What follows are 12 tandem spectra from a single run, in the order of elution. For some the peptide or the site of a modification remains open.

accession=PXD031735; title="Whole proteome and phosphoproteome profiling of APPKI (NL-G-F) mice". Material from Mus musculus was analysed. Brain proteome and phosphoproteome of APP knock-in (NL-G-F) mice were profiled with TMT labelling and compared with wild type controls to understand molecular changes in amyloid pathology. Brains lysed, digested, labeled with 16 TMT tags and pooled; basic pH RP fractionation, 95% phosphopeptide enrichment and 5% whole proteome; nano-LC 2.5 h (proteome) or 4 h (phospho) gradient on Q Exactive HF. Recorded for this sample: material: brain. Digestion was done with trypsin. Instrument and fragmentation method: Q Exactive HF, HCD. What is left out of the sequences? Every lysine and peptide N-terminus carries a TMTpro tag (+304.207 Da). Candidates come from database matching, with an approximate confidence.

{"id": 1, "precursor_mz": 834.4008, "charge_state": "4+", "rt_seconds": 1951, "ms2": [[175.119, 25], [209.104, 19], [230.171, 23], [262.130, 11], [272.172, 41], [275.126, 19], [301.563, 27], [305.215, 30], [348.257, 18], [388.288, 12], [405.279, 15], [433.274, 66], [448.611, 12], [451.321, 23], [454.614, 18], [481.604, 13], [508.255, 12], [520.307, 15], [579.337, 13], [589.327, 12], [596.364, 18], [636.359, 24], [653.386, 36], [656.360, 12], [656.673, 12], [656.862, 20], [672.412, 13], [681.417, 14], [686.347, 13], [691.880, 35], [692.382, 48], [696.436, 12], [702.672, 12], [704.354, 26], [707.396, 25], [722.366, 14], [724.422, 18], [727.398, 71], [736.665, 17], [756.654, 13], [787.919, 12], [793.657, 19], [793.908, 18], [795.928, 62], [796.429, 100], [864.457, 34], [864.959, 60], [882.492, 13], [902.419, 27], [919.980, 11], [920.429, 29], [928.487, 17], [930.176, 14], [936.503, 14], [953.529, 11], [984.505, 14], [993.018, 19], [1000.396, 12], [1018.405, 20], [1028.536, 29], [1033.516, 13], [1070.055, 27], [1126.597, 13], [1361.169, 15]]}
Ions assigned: 175.119 [y1 +R], 272.172 [y2 +P], 596.364 [y5 +PAR], 653.386 [y6 +G], 724.422 [y7 +A], 882.492 [y9 +SA], 953.529 [y10 +A], 656.360 [y14(2+)], 691.880 [y15(2+) +A], 727.398 [y16(2+) +A], 795.928 [y17(2+) +H], 864.457 [y18(2+) +H], 928.487 [y19(2+) +Q], 433.274 [b1 +Q], 520.307 [b2 +S], 1018.405 [b6], 579.337 [y5-NH3], 636.359 [y6-NH3], 707.396 [y7-NH3], 936.503 [y10-NH3], 919.980 [y19-NH3(2+)], 589.327 [b3-H3PO4], 704.354 [b4-H3PO4], 920.429 [b6-H3PO4], 1000.396 [b6-H2O], 1033.516 [b7-H3PO4], 405.279 [a1], 209.104 [internal-HA], 275.126 [internal-HH], 305.215 [cleaved tag], 656.862 [y14(2+) iso1], 692.382 [y15(2+) iso1], 796.429 [y17(2+) iso1], 864.959 [y18(2+) iso1]
Top candidate: QSS(+79.97)DSELM(+15.99)AQQHHAASTGLASAAGPARPR selected as M+2
How sure: 50%
Also possible: QSSDS(+79.97)ELM(+15.99)AQQHHAASTGLASAAGPARPR selected as M+2 (40%)
Too few site-determining ions to place the modification firmly.

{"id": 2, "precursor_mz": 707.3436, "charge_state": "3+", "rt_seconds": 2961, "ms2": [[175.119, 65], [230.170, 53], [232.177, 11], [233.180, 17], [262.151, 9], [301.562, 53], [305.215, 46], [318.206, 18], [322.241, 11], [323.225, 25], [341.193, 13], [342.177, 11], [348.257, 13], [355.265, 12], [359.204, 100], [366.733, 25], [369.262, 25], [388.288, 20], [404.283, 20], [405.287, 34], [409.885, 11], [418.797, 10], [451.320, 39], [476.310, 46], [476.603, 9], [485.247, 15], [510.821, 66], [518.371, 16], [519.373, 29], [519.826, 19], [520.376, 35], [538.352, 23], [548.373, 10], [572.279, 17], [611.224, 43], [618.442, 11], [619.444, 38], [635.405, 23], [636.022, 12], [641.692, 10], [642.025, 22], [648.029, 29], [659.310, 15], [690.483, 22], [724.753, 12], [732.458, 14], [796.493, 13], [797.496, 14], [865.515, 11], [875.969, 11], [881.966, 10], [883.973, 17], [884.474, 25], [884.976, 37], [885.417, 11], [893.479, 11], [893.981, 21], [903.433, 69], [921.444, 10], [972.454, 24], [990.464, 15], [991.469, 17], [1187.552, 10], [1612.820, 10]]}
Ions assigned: 175.119 [y1 +R], 262.151 [y2 +S], 359.204 [y3 +P], 369.262 [b1(2+) +K], 418.797 [b2(2+) +V], 476.310 [b3(2+) +D], 341.193 [y3-H2O], 342.177 [y3-NH3], 485.247 [y5-H3PO4], 572.279 [y6-H3PO4], 659.310 [y7-H3PO4], 903.433 [y9-H3PO4], 510.821 [b4-H3PO4(2+)], 305.215 [cleaved tag]
Top candidate: KVDS(+79.97)PFSSGS(+79.97)PSR selected as M+1
How sure: 90%
Bond coverage: 6 of 12

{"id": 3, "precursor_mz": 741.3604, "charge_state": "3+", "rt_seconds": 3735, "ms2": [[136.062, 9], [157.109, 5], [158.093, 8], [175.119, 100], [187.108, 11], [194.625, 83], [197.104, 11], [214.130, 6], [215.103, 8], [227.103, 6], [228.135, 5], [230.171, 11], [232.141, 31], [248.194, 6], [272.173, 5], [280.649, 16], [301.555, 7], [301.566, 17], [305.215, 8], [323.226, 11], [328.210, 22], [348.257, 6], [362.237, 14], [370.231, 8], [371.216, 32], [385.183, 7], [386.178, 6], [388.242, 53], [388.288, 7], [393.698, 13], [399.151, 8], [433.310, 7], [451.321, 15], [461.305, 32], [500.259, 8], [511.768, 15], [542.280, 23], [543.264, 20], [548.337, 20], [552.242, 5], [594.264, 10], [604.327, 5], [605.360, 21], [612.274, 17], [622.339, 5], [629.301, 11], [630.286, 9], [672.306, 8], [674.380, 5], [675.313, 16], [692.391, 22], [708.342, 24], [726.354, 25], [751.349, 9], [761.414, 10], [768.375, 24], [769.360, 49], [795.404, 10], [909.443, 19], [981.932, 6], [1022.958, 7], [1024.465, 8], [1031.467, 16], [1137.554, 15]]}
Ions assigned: none made
Top candidate: no reliable match

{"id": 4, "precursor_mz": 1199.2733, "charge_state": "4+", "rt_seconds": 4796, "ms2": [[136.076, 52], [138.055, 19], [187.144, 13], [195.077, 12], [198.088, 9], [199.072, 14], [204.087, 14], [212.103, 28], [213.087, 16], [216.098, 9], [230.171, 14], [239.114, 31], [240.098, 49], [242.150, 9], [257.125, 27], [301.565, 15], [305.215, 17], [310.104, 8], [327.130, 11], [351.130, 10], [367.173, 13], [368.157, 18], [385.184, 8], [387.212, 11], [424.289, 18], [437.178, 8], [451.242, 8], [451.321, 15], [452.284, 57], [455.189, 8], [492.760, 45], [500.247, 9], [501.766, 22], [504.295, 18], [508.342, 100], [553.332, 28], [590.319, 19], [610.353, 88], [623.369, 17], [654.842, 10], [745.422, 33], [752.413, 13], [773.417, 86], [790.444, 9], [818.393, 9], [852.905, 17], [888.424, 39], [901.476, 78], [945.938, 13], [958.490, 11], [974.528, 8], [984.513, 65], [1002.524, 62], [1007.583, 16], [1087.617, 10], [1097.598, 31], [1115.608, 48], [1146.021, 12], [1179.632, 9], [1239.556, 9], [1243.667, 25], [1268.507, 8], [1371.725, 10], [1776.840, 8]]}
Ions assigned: 451.321 [y1 +K], 508.342 [y2 +G], 623.369 [y3 +D], 752.413 [y4 +E], 1007.583 [y6 +RV], 504.295 [y6(2+)], 1179.632 [y8 +GD], 590.319 [y8(2+)], 654.842 [y9(2+) +E], 452.284 [b1 +F], 553.332 [b2 +T], 610.353 [b3 +G], 773.417 [b4 +Y], 901.476 [b5 +Q], 1002.524 [b6 +T], 1115.608 [b7 +I], 1243.667 [b8 +Q], 1371.725 [b9 +Q], 818.393 [y12-H3PO4(2+)], 984.513 [b6-H2O], 1097.598 [b7-H2O], 424.289 [a1], 745.422 [a4], 974.528 [a6], 1087.617 [a7], 198.088 [internal-QS-H2O], 216.098 [internal-QS], 242.150 [internal-IQ], 257.125 [internal-QQ], 385.184 [internal-QQQ], 500.247 [internal-DRVE], 136.076 [Y immonium], 305.215 [cleaved tag]
Top candidate: FTGYQTIQQQSSSETEGEGGNTADAS(+79.97)S(+79.97)EEEGDRVEDGK selected as M+2
How sure: 15%
Also possible: FTGYQTIQQQS(+79.97)SSETEGEGGNTADASS(+79.97)EEEGDRVEDGK selected as M+2 (15%); FTGYQTIQQQSS(+79.97)SETEGEGGNTADASS(+79.97)EEEGDRVEDGK selected as M+2 (10%); FTGYQTIQQQSSS(+79.97)ETEGEGGNTADASS(+79.97)EEEGDRVEDGK selected as M+2 (10%)
Too few site-determining ions to place the modification firmly.

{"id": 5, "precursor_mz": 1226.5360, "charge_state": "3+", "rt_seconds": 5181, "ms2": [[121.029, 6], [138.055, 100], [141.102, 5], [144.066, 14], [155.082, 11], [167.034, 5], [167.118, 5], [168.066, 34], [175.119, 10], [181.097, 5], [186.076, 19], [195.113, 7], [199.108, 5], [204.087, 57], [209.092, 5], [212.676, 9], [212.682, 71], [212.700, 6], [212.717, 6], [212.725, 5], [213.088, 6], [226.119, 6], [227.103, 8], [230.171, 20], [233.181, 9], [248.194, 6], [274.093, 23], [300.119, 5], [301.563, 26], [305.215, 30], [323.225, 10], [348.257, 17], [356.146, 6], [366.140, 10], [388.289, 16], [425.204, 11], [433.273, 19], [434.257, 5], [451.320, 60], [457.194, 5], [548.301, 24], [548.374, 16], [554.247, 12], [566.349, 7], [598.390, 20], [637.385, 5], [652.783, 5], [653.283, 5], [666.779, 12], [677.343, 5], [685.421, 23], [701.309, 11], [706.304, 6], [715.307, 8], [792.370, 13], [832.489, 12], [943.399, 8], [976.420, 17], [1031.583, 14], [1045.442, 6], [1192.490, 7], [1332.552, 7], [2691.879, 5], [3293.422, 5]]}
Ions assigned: 451.320 [y1 +K], 598.390 [y2 +F], 685.421 [y3 +S], 832.489 [y4 +F], 1031.583 [y7 +GAA], 433.273 [b1 +Q], 548.301 [b2 +D], 677.343 [b3 +E], 792.370 [b4 +D], 976.420 [b6-H3PO4], 1192.490 [b8-H3PO4], 356.146 [internal-EEP], 425.204 [internal-PPTE], 457.194 [internal-PTEE], 554.247 [internal-PPTEE], 305.215 [cleaved tag]
Top candidate: QDEDS(+79.97)DSEM(+15.99)GPPTEEPEEEDGAAFSFK
How sure: 70%
Also possible: QDEDSDS(+79.97)EM(+15.99)GPPTEEPEEEDGAAFSFK (15%)
Too few site-determining ions to place the modification firmly.

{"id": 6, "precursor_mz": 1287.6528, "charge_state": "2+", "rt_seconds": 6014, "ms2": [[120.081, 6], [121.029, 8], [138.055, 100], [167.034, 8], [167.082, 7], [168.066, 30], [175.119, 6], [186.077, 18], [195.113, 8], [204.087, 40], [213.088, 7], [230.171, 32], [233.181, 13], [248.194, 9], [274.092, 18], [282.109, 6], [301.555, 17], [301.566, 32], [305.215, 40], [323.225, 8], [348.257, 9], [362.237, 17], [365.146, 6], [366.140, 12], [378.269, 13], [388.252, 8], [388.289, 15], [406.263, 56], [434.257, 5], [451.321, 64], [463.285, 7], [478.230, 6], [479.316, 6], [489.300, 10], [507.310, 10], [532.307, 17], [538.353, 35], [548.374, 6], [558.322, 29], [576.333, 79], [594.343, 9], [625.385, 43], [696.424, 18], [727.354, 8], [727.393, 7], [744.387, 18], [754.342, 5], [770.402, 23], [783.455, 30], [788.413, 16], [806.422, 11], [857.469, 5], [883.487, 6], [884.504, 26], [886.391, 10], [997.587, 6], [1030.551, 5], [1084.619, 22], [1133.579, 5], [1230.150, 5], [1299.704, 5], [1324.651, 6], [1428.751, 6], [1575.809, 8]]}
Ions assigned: 451.321 [y1 +K], 538.353 [y2 +S], 625.385 [y3 +S], 696.424 [y4 +A], 783.455 [y5 +S], 884.504 [y6 +T], 997.587 [y7 +L], 1084.619 [y8 +S], 1299.704 [y10 +SQ], 1428.751 [y11 +E], 1575.809 [y12 +F], 788.413 [y12(2+)], 406.263 [b1 +T], 507.310 [b2 +T], 886.391 [b5 +S(+79.97)PD], 489.300 [b2-H2O], 576.333 [b3-H3PO4], 378.269 [a1], 479.316 [a2], 213.088 [internal-PD], 120.081 [F immonium], 305.215 [cleaved tag]
Top candidate: TTS(+79.97)PDLFESQSLTSASSK
How sure: 95%
Bond coverage: 14 of 17

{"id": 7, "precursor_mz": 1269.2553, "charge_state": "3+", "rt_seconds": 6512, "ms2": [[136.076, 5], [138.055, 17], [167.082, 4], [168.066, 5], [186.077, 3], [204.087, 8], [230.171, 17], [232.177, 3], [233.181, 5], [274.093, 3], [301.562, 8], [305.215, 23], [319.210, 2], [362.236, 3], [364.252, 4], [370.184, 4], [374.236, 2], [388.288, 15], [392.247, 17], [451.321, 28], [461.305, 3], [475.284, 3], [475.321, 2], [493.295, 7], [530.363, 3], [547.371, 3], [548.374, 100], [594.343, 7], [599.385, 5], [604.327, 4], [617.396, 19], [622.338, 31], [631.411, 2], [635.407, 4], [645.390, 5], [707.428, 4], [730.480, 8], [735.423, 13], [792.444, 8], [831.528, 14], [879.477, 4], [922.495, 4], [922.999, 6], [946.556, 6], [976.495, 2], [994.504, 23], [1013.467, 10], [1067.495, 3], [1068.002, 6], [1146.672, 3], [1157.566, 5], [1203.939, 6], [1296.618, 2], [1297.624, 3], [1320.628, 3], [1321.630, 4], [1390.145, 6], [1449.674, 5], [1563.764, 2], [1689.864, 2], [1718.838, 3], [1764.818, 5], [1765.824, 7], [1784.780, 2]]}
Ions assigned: 451.321 [y1 +K], 548.374 [y2 +P], 392.247 [b1 +S], 493.295 [b2 +T], 622.338 [b3 +E], 735.423 [b4 +L], 792.444 [b5 +G], 879.477 [b6 +S], 994.504 [b7 +D], 1157.566 [b8 +Y], 1320.628 [b9 +Y], 1449.674 [b10 +E], 1764.818 [b13 +LSD], 530.363 [y2-H2O], 617.396 [y3-H3PO4], 730.480 [y4-H3PO4], 831.528 [y5-H3PO4], 946.556 [y6-H3PO4], 1146.672 [y8-H3PO4], 475.284 [b2-H2O], 604.327 [b3-H2O], 976.495 [b7-H2O], 1067.495 [b17-H3PO4(2+)], 364.252 [a1], 594.343 [a3], 707.428 [a4], 136.076 [Y immonium], 305.215 [cleaved tag], 1068.002 [b17-H3PO4(2+) iso1], 1321.630 [b9 iso1], 1765.824 [b13 iso1]
Top candidate: STELGSDYYELSDSRGS(+79.97)AQESLDTIS(+79.97)PK selected as M+2
How sure: 55%
Also possible: STELGSDYYELSDS(+79.97)RGSAQESLDTIS(+79.97)PK selected as M+2 (35%); STELGSDYYELS(+79.97)DSRGSAQESLDTIS(+79.97)PK selected as M+2 (5%)
Too few site-determining ions to place the modification firmly.

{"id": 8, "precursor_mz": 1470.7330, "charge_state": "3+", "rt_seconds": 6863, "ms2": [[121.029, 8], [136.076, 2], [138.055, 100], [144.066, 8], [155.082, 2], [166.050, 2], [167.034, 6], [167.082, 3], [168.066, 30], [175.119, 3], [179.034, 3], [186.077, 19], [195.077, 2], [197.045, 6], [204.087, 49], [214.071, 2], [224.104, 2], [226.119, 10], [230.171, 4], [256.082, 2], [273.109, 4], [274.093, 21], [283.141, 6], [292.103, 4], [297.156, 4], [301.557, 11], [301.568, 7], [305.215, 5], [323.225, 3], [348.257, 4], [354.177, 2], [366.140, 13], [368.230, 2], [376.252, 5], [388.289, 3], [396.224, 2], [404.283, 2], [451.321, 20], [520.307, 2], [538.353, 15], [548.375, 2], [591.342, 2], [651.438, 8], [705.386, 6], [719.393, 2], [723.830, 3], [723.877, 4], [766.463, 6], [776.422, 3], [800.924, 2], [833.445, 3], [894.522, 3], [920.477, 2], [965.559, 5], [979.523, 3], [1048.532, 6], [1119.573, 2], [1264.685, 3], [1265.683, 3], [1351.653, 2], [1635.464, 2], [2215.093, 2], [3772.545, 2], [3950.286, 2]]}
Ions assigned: 451.321 [y1 +K], 538.353 [y2 +S], 651.438 [y3 +L], 766.463 [y4 +D], 894.522 [y5 +Q], 965.559 [y6 +A], 1264.685 [y10], 376.252 [b1 +A], 520.307 [b3 +SG], 591.342 [b4 +A], 705.386 [b6 +GG], 776.422 [b7 +A], 833.445 [b8 +G], 920.477 [b9 +S], 1048.532 [b10 +Q], 1119.573 [b11 +A], 1351.653 [b13-H3PO4], 348.257 [a1], 283.141 [internal-PGQ], 297.156 [internal-PQA], 354.177 [internal-QPQ], 396.224 [internal-PQGL], 136.076 [Y immonium], 305.215 [cleaved tag], 1265.683 [y10 iso1]
Top candidate: ASGAGGAGSQAYS(+79.97)PGQPQGLLGPQAYGQGFGGGQAQDLSK selected as M+1
How sure: 75%
Also possible: ASGAGGAGSQAYSPGQPQGLLGPQAY(+79.97)GQGFGGGQAQDLSK selected as M+1 (10%)
Too few site-determining ions to place the modification firmly.

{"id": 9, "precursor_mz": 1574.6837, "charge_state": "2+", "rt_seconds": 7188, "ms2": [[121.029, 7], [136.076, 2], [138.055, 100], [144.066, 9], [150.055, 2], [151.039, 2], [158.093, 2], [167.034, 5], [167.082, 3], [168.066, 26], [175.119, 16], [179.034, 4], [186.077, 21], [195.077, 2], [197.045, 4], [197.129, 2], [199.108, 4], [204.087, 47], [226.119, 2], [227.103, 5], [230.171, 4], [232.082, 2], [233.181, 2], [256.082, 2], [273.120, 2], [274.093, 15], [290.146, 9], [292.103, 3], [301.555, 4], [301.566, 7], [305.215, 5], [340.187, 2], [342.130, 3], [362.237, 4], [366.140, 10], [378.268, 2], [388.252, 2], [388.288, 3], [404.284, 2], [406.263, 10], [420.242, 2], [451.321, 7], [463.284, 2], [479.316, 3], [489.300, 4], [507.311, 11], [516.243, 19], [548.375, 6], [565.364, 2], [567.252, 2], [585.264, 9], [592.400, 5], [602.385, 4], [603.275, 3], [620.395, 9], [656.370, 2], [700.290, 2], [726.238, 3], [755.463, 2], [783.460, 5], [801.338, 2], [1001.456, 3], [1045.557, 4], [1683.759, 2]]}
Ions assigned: 175.119 [y1 +R], 290.146 [y2 +D], 516.243 [y4 +PE], 406.263 [b1 +T], 507.311 [b2 +T], 620.395 [b3 +L], 783.460 [b4 +Y], 1045.557 [b6 +FD], 158.093 [y1-NH3], 273.120 [y2-NH3], 585.264 [y5-H3PO4], 700.290 [y6-H3PO4], 801.338 [y7-H3PO4], 1001.456 [y9-H3PO4], 489.300 [b2-H2O], 602.385 [b3-H2O], 378.268 [a1], 479.316 [a2], 592.400 [a3], 755.463 [a4], 340.187 [internal-PEL], 342.130 [internal-PED], 136.076 [Y immonium], 305.215 [cleaved tag]
Top candidate: TTLYFDEEPELEM(+15.99)ESLTDS(+79.97)PEDR selected as M+2
How sure: 90%
Also possible: TTLYFDEEPELEM(+15.99)ESLT(+79.97)DSPEDR selected as M+2 (5%)
Too few site-determining ions to place the modification firmly.
Bond coverage: 8 of 22

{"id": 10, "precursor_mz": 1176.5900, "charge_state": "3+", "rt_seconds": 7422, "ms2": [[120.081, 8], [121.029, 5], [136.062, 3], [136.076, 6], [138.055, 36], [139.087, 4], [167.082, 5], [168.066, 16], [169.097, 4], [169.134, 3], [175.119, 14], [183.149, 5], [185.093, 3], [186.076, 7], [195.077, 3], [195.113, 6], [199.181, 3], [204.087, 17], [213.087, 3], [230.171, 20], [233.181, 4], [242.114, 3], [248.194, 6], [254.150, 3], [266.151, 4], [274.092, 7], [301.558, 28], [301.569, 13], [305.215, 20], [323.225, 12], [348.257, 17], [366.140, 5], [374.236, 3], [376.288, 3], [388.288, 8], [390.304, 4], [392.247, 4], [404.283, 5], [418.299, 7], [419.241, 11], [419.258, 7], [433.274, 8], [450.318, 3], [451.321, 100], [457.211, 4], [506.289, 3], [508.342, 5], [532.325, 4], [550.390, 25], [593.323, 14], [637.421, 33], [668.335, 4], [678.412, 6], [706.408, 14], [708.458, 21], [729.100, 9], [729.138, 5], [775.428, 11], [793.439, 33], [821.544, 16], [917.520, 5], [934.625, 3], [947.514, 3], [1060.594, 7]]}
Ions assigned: 451.321 [y1 +K], 550.390 [y2 +V], 637.421 [y3 +S], 708.458 [y4 +A], 821.544 [y5 +L], 934.625 [y6 +I], 419.258 [b1 +N], 506.289 [b2 +S], 593.323 [b3 +S], 706.408 [b4 +L], 793.439 [b5 +S], 947.514 [b7 +PG], 1060.594 [b8 +L], 775.428 [b5-H2O], 678.412 [a4], 167.082 [internal-SP-H2O], 185.093 [internal-SP], 242.114 [internal-SPG], 305.215 [cleaved tag]
Top candidate: NSSLSPGLNTSNGDGSETETTS(+79.97)AILASVK selected as M+2
How sure: 15%
Also possible: NSSLSPGLNTSNGDGSETET(+79.97)TSAILASVK selected as M+2 (15%); NSSLSPGLNTSNGDGSETETT(+79.97)SAILASVK selected as M+2 (15%); NSSLSPGLNT(+79.97)SNGDGSETETTSAILASVK selected as M+2 (10%)
Too few site-determining ions to place the modification firmly.

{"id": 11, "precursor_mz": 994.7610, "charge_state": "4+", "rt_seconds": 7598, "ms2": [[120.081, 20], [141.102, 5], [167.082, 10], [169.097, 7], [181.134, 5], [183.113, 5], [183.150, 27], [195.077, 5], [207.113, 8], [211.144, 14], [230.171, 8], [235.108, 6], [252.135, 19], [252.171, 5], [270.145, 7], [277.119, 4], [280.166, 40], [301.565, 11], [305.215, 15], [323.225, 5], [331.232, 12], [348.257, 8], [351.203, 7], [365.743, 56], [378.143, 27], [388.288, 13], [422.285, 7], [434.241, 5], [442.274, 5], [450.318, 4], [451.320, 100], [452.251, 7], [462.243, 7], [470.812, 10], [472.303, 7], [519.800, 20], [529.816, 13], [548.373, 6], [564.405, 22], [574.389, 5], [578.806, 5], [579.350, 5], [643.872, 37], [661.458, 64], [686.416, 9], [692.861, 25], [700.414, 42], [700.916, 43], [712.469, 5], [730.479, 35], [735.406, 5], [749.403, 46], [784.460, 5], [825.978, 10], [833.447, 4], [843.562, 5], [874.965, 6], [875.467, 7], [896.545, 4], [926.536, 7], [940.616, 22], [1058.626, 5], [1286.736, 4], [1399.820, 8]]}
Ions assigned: 451.320 [y1 +K], 564.405 [y2 +L], 661.458 [y3 +P], 331.232 [y3(2+)], 519.800 [y6(2+) +PLS(+79.97)], 442.274 [b1 +H], 578.806 [b4(2+) +KS(+79.97)D], 692.861 [b6(2+) +VE], 462.243 [b6(3+)], 749.403 [b7(2+) +I], 833.447 [b9(2+) +PA], 730.479 [y4-H3PO4], 365.743 [y4-H3PO4(2+)], 843.562 [y5-H3PO4], 422.285 [y5-H3PO4(2+)], 940.616 [y6-H3PO4], 470.812 [y6-H3PO4(2+)], 472.303 [b3-H3PO4(2+)], 1058.626 [b4-H3PO4], 529.816 [b4-H3PO4(2+)], 579.350 [b5-H3PO4(2+)], 1286.736 [b6-H3PO4], 643.872 [b6-H3PO4(2+)], 1399.820 [b7-H3PO4], 700.414 [b7-H3PO4(2+)], 784.460 [b9-H3PO4(2+)], 874.965 [b10-H2O(2+)], 141.102 [internal-PA-CO], 169.097 [internal-PA], 183.150 [internal-IP-CO], 207.113 [internal-FS-CO], 211.144 [internal-IP], 235.108 [internal-FS], 252.135 [internal-PAT-H2O], 270.145 [internal-PAT], 277.119 [internal-FE], 378.143 [internal-PLS(+79.97)], 120.081 [F immonium], 305.215 [cleaved tag], 700.916 [b7-H3PO4(2+) iso1], 875.467 [b10-H2O(2+) iso1]
Top candidate: HKS(+79.97)DVEIPATVTAFSFEDDSAPLS(+79.97)PLK selected as M+2
How sure: 99%
Bond coverage: 9 of 26

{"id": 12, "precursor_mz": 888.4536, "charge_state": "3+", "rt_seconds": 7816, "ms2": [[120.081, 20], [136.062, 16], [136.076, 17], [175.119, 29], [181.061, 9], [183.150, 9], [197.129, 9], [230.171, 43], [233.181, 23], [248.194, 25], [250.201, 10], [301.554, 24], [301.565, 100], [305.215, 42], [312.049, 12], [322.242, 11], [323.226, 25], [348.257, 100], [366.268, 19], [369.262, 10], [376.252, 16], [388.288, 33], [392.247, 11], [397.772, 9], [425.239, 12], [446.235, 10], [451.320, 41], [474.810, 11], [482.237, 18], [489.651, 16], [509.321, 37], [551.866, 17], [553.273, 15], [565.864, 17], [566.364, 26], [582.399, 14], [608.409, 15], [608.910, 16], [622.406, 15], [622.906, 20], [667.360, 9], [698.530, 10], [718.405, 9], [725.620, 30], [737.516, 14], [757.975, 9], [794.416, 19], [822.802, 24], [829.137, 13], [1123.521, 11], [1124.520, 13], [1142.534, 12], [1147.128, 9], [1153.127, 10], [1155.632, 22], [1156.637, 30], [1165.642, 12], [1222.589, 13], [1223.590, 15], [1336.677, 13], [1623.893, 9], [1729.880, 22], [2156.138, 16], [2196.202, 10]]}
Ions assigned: 175.119 [y1 +R], 482.237 [y4 +SYG], 553.273 [y5 +A], 794.416 [y7 +QL], 737.516 [b1 +K], 369.262 [b1(2+)], 397.772 [b2(2+) +G], 474.810 [b4(2+) +PG], 1123.521 [y10-H3PO4], 1222.589 [y11-H3PO4], 509.321 [b5-H3PO4(2+)], 565.864 [b6-H3PO4(2+)], 622.406 [b7-H3PO4(2+)], 136.076 [Y immonium], 305.215 [cleaved tag], 566.364 [b6-H3PO4(2+) iso1], 622.906 [b7-H3PO4(2+) iso1], 1124.520 [y10-H3PO4 iso1], 1223.590 [y11-H3PO4 iso1]
Top candidate: KGPGS(+79.97)LLVS(+79.97)MEQLASYGR selected as M+2
How sure: 99%
Bond coverage: 7 of 17